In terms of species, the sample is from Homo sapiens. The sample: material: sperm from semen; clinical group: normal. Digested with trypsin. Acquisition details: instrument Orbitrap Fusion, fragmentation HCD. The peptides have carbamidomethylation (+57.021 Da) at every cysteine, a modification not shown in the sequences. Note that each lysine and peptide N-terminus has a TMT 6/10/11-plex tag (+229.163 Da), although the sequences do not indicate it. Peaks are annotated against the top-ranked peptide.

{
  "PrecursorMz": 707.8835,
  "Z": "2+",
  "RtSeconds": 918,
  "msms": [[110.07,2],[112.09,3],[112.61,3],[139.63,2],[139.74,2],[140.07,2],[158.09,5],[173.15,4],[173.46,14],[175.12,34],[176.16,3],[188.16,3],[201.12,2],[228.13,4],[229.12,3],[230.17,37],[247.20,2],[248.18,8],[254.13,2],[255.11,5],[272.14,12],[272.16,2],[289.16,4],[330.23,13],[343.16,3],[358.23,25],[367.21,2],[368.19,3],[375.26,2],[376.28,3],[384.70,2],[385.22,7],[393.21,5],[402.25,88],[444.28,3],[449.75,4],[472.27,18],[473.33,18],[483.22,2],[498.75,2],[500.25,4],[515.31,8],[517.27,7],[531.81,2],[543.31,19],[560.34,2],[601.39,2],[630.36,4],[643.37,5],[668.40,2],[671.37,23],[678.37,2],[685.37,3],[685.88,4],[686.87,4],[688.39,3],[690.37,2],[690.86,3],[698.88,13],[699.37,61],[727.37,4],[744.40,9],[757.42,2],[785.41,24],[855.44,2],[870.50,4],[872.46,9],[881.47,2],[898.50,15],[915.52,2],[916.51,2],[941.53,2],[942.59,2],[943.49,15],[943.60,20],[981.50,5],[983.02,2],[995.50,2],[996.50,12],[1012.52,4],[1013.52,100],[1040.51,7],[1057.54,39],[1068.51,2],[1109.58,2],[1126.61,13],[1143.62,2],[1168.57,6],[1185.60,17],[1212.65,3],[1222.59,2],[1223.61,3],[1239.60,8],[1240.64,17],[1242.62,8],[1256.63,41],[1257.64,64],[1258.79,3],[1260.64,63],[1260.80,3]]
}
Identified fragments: immonium R-17 at 112.09; y1-17 at 158.09; y1 at 175.12; internal-LD-28 at 201.12; internal-NL at 228.13; internal-LD at 229.12; whole tag at 230.17; y2-17 at 272.14; y2 at 289.16; a1 at 330.23; internal-NLD at 343.16; b1 at 358.23; y3-17 at 385.22; y3 at 402.25; a2 at 444.28; b2 at 472.27; y4-17 at 500.25; a3 at 515.31; y4 at 517.27; b3 at 543.31; y5 at 630.36; a4 at 643.37; b4 at 671.37; precursor-18^2 at 698.88; precursor-17^2 at 699.37; y6-17 at 727.37; y6 at 744.40; a5 at 757.42; b5 at 785.41; y7-17 at 855.44; a6 at 870.50; y7 at 872.46; b6-17 at 881.47; b6 at 898.50; y8 at 943.49; b7-17 at 996.50; b7 at 1013.52; y9-17 at 1040.51; y9 at 1057.54; b8-17 at 1109.58; b8 at 1126.61; a9 at 1212.65; b9-17 at 1223.61; b9 at 1240.64
Potential peptides:
1) QNAQNLDLNR | 99%
PTMs: only the fixed ones; Formula: C55[13C]4H100N19[15N]O20; Theoretical neutral mass: 1413.7527 Da; Share of listed intensity explained: 64%; Cleavages seen: 9 of 9; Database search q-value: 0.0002; Observed mass: 1413.752 Da; Order not shown by the fragments: none